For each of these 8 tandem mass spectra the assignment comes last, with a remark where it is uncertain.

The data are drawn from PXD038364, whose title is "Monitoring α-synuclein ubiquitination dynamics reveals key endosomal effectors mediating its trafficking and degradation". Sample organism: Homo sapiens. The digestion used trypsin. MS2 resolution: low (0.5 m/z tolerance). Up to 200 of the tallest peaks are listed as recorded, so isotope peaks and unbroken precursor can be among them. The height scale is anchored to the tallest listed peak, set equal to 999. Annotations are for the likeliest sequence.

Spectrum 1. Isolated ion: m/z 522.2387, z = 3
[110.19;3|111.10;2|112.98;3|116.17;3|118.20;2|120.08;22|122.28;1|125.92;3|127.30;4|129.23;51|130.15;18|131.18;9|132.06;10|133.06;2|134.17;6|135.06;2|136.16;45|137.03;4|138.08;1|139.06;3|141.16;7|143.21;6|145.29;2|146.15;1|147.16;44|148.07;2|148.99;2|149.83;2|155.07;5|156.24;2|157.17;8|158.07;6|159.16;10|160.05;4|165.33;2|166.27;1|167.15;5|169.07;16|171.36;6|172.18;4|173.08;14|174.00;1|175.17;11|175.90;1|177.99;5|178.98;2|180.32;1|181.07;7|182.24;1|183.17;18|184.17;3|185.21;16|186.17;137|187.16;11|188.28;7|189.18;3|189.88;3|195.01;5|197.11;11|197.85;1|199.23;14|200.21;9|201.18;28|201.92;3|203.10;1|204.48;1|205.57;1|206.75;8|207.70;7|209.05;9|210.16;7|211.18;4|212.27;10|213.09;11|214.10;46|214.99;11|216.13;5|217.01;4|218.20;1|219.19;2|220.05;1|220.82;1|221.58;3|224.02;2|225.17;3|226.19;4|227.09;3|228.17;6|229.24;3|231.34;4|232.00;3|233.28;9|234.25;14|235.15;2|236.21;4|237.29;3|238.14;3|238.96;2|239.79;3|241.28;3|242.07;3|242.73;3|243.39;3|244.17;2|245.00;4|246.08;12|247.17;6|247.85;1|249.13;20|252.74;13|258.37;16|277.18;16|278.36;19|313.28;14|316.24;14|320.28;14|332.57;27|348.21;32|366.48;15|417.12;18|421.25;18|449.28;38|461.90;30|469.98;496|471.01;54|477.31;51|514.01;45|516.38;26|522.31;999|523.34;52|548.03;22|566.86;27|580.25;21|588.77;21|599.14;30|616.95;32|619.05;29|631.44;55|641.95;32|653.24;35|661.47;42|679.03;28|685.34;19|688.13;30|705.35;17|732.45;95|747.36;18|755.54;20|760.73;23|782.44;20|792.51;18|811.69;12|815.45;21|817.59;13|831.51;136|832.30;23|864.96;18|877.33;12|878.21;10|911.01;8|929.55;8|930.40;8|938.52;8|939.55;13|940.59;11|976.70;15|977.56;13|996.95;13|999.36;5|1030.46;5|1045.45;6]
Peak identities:
y1-H2O 129.23
imm Y 136.16
y1 147.16
b5 631.44
b6 732.45
Putative peptide: SHNYETHYAESVK [30%]; or none of these [70%]

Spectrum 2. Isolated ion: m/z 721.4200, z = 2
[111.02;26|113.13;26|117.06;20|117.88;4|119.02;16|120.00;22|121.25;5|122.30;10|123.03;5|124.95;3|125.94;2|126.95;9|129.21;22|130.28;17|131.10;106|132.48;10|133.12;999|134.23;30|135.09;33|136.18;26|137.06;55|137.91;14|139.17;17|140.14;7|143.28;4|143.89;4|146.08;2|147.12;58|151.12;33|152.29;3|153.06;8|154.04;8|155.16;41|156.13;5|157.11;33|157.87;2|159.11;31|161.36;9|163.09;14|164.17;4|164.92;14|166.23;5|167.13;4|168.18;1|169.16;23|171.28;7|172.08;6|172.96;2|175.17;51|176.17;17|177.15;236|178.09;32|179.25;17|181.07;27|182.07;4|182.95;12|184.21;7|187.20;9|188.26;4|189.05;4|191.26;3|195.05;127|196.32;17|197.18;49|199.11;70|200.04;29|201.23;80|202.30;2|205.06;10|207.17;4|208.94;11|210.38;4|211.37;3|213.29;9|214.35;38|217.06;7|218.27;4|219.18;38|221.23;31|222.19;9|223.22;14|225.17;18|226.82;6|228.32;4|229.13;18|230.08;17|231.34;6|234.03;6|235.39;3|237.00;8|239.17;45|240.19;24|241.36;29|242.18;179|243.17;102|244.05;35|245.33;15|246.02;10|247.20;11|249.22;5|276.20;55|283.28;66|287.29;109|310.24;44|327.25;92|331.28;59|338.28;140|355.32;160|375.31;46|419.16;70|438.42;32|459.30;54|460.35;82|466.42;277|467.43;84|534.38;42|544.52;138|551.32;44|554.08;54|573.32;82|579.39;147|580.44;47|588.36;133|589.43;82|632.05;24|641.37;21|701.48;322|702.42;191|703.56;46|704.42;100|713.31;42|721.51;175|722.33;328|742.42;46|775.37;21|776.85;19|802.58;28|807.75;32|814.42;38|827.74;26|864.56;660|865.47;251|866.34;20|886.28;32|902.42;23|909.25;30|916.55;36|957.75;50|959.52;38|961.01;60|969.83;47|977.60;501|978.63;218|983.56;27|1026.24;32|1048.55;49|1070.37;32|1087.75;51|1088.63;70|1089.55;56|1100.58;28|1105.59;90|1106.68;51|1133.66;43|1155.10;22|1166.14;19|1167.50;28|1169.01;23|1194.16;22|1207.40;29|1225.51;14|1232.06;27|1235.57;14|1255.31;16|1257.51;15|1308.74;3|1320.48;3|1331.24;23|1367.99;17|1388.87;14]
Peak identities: no ion series assigned
Putative peptide: not identified

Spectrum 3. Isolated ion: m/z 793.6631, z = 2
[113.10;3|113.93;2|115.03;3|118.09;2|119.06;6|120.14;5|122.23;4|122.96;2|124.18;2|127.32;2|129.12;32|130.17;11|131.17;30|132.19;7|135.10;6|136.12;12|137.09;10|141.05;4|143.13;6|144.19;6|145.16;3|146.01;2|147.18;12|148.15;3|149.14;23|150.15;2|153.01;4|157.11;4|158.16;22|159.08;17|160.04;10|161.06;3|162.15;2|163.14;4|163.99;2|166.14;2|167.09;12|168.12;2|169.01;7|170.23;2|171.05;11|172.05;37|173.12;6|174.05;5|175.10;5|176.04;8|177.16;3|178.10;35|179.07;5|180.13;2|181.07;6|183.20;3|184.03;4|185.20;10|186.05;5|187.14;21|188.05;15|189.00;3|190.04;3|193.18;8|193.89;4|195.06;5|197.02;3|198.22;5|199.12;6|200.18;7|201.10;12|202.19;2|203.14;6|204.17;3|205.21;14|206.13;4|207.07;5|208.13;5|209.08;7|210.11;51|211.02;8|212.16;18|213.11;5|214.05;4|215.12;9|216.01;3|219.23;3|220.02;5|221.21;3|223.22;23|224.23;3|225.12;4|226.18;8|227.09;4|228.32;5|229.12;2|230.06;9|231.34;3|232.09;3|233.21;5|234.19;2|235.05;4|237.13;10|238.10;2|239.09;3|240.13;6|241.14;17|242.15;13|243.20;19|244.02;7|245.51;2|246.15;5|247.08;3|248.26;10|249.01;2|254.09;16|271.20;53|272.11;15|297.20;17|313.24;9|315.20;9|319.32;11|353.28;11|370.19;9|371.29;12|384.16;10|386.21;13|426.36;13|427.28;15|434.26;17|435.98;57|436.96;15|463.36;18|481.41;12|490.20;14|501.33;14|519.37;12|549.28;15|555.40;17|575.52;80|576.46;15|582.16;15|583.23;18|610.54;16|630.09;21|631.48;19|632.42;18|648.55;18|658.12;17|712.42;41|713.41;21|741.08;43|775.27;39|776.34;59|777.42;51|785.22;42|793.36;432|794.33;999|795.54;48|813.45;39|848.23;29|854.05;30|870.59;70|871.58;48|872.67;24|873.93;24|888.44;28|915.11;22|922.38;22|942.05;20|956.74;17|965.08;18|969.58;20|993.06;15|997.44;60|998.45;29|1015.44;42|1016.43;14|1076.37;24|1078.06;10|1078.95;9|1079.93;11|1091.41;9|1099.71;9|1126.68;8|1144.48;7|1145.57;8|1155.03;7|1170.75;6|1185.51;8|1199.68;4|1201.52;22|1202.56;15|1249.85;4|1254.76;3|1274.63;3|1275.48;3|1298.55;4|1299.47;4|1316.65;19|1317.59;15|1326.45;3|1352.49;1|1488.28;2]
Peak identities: no ion series assigned
Putative peptide: unidentified

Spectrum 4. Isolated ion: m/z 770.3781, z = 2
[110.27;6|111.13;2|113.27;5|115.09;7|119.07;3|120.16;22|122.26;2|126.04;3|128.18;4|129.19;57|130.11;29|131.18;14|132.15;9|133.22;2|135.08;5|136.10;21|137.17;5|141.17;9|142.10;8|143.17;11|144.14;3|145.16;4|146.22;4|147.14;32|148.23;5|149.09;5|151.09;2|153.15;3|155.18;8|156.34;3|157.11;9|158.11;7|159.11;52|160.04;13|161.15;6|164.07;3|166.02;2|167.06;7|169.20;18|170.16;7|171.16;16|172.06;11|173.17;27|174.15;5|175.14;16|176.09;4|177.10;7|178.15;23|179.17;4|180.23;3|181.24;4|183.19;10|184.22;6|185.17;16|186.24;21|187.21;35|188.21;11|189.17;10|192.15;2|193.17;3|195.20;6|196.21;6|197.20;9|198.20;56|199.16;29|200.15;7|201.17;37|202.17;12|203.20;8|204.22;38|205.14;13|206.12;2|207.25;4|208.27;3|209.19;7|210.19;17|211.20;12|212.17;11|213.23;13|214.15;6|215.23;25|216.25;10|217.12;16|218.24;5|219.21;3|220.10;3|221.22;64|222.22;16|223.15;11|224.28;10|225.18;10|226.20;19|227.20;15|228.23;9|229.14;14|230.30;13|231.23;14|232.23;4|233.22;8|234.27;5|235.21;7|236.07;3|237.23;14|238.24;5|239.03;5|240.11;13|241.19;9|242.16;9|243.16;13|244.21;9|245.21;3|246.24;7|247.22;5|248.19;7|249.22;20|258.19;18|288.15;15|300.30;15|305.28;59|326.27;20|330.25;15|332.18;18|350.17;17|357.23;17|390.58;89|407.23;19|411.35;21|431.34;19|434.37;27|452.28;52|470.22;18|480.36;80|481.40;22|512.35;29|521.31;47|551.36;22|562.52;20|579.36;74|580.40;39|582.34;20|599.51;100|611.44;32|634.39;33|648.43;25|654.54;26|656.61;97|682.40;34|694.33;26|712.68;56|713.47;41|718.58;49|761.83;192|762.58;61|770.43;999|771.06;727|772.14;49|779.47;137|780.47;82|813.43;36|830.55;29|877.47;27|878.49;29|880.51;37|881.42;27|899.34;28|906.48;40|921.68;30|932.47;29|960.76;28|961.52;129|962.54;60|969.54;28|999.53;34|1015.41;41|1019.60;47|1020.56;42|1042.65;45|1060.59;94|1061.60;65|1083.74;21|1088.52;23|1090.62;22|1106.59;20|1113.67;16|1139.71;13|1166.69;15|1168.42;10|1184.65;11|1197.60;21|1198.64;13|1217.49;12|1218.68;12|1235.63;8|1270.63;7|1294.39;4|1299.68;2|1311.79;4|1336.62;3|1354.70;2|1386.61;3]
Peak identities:
imm H 110.27
y1-H2O 129.19
y1 147.14
y2-H2O 186.24
y2-NH3 187.21
a2 201.17
y2 204.22
b2 229.14
y3 305.28
b3-NH3 326.27
y4 434.37
a4 452.28
b4 480.36
y5 521.31
a5 551.36
b5 579.36
y10++ 599.51
y6 634.39
y11++ 656.61
p-H2O++ 761.83
a7 878.49
b7 906.48
y8 961.52
y8 13C 962.54
b8 1019.60
y9 1060.59
y9 13C 1061.60
b9-H2O 1088.52
b9 1106.59
y10 1197.60
y10 13C 1198.64
b10-NH3 1218.68
b10 1235.63
y11 1311.79
Putative peptide: DLNHVC[+125.0477]VISETGK [90%]
Protein: Hypoxanthine-guanine phosphoribosyltransferase (HPRT1, P00492)

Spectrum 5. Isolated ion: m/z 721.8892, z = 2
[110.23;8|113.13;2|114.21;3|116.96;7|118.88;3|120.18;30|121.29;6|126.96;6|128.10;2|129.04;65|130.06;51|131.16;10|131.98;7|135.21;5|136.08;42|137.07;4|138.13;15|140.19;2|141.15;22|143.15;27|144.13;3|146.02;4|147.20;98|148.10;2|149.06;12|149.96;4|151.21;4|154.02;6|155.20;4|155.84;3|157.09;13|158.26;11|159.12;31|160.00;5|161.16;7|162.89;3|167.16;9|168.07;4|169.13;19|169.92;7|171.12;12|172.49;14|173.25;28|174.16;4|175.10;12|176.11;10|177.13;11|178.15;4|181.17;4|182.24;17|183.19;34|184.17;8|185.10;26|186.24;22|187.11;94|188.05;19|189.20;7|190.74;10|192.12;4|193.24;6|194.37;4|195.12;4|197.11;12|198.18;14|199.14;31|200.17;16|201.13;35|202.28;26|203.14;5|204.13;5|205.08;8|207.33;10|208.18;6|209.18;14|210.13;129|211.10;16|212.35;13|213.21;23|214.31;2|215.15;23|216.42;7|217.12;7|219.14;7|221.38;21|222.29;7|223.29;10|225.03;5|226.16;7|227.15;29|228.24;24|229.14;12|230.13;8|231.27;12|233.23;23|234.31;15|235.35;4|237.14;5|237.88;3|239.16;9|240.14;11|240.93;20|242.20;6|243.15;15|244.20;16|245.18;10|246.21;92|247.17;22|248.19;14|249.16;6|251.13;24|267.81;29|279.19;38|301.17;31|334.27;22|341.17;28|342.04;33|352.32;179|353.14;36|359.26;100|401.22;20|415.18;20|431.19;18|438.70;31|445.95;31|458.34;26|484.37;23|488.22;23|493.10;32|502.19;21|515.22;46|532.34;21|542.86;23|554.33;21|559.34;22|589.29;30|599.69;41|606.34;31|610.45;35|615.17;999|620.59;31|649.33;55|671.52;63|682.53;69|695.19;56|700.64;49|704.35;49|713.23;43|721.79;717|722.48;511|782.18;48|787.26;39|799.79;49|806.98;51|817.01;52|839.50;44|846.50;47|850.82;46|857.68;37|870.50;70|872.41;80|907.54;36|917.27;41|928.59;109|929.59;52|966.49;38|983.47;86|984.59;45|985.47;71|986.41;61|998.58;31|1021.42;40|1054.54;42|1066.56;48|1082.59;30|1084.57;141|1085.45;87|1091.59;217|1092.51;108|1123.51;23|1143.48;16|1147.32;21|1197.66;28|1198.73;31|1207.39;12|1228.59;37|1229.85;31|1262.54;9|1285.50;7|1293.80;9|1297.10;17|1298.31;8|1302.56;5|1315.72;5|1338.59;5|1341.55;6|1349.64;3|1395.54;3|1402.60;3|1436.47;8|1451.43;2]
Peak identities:
imm Y 136.08
y1 147.20
a2 187.11
b2 215.15
y2 246.21
b3-H2O 334.27
b3 352.32
b3 13C 353.14
y3 359.26
y4 458.34
b4 515.22
y9++ 615.17
b6 872.41
y7 928.59
y7 13C 929.59
b7 985.47
b8-H2O 1066.56
b8 1084.57
b8 13C 1085.45
y8 1091.59
y8 13C 1092.51
b9 1197.66
y9 1228.59
Putative peptide: TLHYEC[+125.0477]IVLVK [90%]
Protein: ADP-sugar pyrophosphatase (NUDT5, Q9UKK9)

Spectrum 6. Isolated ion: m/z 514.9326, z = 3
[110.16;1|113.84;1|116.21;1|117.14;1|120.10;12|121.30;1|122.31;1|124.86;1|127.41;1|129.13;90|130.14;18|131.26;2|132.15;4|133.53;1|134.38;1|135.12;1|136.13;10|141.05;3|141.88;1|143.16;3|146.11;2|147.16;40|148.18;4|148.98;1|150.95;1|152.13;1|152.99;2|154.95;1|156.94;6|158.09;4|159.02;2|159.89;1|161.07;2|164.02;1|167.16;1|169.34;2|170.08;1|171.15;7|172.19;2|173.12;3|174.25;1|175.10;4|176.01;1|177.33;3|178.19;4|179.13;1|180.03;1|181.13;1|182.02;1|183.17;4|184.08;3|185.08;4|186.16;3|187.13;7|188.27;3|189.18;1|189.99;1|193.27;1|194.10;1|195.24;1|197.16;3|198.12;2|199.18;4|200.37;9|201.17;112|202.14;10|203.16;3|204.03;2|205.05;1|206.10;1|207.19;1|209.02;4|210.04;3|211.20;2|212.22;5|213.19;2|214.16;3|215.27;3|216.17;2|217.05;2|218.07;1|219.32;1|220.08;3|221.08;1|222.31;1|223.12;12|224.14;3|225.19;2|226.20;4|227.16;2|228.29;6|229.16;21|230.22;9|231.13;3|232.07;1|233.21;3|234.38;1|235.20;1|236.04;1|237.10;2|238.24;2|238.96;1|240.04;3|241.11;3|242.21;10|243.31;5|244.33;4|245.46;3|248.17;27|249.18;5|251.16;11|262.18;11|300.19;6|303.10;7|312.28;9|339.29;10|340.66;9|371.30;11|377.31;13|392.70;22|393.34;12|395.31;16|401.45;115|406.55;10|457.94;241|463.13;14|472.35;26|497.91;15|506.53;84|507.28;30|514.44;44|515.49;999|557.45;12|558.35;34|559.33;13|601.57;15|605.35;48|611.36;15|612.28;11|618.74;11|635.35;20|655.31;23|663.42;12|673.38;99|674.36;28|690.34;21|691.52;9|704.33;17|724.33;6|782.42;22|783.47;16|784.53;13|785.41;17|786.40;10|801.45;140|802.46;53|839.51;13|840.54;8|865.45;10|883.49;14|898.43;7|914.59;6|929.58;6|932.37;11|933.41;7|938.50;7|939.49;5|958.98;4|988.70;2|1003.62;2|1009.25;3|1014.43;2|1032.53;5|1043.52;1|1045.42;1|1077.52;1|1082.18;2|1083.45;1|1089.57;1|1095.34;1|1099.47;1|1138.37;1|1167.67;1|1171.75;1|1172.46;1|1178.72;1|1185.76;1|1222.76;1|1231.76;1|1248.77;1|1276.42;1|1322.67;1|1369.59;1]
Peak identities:
y1-H2O 129.13
y1 147.16
b2 242.21
y2 262.18
y3 377.31
y7-H2O++ 457.94
y4 506.53
y5 605.35
b5 611.36
y6 704.33
b6 839.51
b6 13C 840.54
y7 932.37
y7 13C 933.41
b7 938.50
b7 13C 939.49
Putative peptide: KLQIQC[+125.0477]VVEDDK [90%]

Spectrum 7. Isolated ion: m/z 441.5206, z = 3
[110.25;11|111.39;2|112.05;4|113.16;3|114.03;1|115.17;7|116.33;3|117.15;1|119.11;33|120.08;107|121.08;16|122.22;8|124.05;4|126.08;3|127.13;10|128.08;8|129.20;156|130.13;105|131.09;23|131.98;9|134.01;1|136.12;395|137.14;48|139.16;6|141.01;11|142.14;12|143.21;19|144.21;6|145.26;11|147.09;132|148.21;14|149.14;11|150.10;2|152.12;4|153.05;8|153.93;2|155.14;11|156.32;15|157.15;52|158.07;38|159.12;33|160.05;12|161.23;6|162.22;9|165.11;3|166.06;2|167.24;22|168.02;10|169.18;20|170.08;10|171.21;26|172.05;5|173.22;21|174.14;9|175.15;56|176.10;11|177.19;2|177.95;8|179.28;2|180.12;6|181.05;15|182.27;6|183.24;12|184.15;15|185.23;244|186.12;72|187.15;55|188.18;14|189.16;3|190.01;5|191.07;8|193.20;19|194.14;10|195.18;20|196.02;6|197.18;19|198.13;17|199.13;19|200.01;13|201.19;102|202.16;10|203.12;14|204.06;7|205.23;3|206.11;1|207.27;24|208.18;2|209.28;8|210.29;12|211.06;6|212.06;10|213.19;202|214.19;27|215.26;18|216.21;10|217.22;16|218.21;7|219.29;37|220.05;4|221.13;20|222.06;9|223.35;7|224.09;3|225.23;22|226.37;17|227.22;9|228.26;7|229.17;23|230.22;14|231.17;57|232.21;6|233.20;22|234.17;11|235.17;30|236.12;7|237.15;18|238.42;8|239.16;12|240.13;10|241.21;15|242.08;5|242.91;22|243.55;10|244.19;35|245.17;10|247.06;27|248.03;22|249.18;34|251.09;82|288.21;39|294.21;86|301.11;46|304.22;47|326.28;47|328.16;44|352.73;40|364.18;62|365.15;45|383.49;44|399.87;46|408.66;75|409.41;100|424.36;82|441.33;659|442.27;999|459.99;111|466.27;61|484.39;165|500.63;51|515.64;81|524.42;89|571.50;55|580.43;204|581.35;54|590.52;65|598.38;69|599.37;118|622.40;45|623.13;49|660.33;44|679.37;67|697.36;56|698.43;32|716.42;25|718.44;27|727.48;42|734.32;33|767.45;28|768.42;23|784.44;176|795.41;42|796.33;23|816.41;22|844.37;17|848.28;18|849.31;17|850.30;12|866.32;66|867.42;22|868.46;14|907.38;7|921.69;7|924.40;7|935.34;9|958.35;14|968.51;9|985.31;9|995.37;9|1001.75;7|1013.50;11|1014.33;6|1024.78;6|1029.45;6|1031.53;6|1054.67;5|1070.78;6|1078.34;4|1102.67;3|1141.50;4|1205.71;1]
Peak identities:
imm F 120.08
y1-H2O 129.20
imm Y 136.12
y1 147.09
y2 294.21
a2 364.18
y7-H2O++ 399.87
y7++ 408.66
y8++ 466.27
b8++ 515.64
y9++ 580.43
y6 679.37
y7 816.41
b7 958.35
Putative peptide: YC[+125.0477]DHENAAFK [90%]

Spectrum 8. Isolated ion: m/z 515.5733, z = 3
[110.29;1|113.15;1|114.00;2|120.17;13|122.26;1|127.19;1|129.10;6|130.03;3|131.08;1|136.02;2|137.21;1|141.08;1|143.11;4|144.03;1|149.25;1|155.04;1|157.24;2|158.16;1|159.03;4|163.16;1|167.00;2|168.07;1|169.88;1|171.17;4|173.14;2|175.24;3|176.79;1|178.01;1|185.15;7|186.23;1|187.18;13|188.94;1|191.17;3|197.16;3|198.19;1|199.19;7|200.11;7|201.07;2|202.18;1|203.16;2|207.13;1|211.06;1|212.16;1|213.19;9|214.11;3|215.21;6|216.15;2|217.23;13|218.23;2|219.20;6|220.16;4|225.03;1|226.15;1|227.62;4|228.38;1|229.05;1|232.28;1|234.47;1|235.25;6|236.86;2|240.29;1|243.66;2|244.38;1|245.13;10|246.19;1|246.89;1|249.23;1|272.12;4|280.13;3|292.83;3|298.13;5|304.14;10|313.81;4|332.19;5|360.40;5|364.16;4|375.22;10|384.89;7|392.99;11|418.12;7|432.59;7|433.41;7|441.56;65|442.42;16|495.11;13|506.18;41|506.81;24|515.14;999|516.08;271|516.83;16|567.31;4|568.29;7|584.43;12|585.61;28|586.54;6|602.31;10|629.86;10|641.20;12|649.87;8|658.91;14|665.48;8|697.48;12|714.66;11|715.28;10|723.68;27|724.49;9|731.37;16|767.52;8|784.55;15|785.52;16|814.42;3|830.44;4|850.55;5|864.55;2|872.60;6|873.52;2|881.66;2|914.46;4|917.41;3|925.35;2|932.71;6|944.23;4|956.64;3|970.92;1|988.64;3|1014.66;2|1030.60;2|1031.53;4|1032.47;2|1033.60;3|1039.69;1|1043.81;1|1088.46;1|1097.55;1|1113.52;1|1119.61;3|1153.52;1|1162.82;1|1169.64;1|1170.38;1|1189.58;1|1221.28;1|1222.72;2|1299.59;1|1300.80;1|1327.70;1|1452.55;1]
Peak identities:
imm F 120.17
y1-H2O 129.10
a2 219.20
y3++ 245.13
y2 375.22
b4-H2O 495.11
y4-H2O 584.43
y4 602.31
y10++ 649.87
b6 715.28
y11++ 723.68
y5 731.37
b7 814.42
y6 830.44
y7 917.41
b10 1170.38
Putative peptide: VFEHDSVELNC[+125.0477]K [90%]
Protein: S-formylglutathione hydrolase (ESD, P10768)